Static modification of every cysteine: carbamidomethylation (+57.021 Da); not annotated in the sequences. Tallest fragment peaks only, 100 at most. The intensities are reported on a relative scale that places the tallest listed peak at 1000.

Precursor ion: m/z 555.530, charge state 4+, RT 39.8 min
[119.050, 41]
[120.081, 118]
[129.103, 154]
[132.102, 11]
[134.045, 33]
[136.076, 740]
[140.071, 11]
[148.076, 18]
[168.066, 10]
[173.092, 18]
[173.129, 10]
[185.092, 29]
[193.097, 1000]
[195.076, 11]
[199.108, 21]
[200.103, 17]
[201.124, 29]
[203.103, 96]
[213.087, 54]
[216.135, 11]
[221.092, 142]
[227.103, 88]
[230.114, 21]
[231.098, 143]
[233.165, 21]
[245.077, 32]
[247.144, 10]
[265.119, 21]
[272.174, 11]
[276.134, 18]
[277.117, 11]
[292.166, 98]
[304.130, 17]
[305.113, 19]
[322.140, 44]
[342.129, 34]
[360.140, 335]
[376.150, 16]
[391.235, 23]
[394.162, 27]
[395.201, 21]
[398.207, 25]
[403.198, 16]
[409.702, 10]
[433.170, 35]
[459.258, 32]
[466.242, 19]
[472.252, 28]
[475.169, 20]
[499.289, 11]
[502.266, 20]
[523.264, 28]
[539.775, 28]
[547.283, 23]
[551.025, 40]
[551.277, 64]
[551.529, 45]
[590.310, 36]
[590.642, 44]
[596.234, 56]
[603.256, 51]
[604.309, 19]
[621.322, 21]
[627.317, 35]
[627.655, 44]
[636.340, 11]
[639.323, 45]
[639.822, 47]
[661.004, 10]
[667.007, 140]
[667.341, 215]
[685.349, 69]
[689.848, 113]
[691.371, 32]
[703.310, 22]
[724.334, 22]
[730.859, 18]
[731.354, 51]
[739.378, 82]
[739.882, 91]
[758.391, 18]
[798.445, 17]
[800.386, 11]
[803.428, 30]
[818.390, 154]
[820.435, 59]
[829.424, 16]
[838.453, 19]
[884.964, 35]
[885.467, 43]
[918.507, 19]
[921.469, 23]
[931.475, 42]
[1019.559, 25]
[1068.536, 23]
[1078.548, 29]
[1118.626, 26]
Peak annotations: {"134.045": "y1", "360.140": "y3", "475.169": "y4", "603.256": "y5", "731.354": "y6", "818.390": "y7", "409.702": "y7²⁺", "931.475": "y8", "466.242": "y8²⁺", "1078.548": "y9", "539.775": "y9²⁺", "639.323": "y11²⁺", "689.848": "y12²⁺", "739.378": "y13²⁺", "803.428": "y14²⁺", "884.964": "y15²⁺", "590.310": "y15³⁺", "667.007": "y17³⁺", "221.092": "b2", "322.140": "b3", "245.077": "y2-H2O", "342.129": "y3-H2O", "800.386": "y7-H2O", "304.130": "b3-H2O", "433.170": "b4-H2O", "596.234": "b5-H2O", "724.334": "b6-H2O", "921.469": "b16-H2O²⁺", "193.097": "a2", "551.025": "parent-H2O⁴⁺", "551.277": "parent-NH3⁴⁺", "173.092": "TA internal", "173.129": "VT-CO internal", "185.092": "DP-CO internal", "199.108": "PE-CO internal", "200.103": "AQ internal", "201.124": "VT internal", "203.103": "TE-CO internal", "213.087": "DP internal", "216.135": "SK internal", "227.103": "PE internal", "231.098": "TE internal", "265.119": "YT internal", "276.134": "QF internal", "292.166": "YK internal", "376.150": "YTE-H2O internal", "391.235": "YKV internal", "394.162": "YTE internal", "459.258": "SKKD internal", "120.081": "F immonium", "136.076": "Y immonium", "551.529": "parent-NH3⁴⁺ 13C", "590.642": "y15³⁺ 13C", "639.822": "y11²⁺ 13C", "667.341": "y17³⁺ 13C", "739.882": "y13²⁺ 13C", "885.467": "y15²⁺ 13C"}
Interpretation: GYTEYKVTAQFISKKDPED
Match confidence: almost certain
Modified residues: none | Calculated mass: 2218.0794 Da | Matched intensity: 83% | Bond coverage: 15 of 18 | Organism: Homo sapiens | Precursor neutral mass: 2218.091 Da | Stretches of unproven order: G1-Y2, A9-Q10, P17-E18

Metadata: The sample was obtained from Homo sapiens. Fragment ions were generated by HCD.